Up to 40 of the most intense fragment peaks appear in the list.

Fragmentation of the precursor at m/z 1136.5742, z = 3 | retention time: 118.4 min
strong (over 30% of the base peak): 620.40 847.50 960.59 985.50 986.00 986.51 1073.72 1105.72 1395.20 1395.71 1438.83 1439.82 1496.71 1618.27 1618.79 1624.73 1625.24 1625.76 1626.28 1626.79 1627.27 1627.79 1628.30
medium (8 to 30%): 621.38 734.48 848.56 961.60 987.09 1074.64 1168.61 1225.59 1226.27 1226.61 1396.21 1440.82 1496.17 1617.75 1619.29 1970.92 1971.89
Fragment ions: 985.50: y14++; 1496.17: y24++; 620.40: b3; 734.48: b5; 847.50: b6; 960.59: b7; 1073.72: b8; 1438.83: b11; 1617.75: b24++; 621.38: b3 M+1; 848.56: b6 M+1; 961.60: b7 M+1; 1074.64: b8 M+1; 1439.82: b11 M+1
Top candidate: (+304.21)-LSDGGLLLSYDGSSYTTYMK(+304.21)EEVDR
ID confidence: 90%
Could also be: none
Theoretical neutral mass: 3406.7099 Da
Intensity explained: 31%
Protein match: Acetyl-CoA carboxylase 1 (ACACA, Q13085)
Taxon: Homo sapiens
Precursor neutral mass: 3406.701 Da
Stretches of unproven order: S2-D3, S9-D11, G12-D24

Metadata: Taxon: Homo sapiens. Conditions of this sample: strain: Ramos; material: cells; extract: streptavidin enrichment of probe-labelled proteins (protein-directed ABPP); method: TMT multiplex, MS3, Orbitrap; multiplexed conditions: DMSO or competitors FWG-1A, FWG-1B, FWG-2A, FWG-2B (50 µM, 3 h) followed by alkyne probes FWG-3A, FWG-3B, FWG-4A, FWG-4B (10 µM, 1 h); fraction: 07. The proteins underwent trypsin digestion. Ion dissociation was performed by CID. MS2 resolution: low (0.5 m/z tolerance).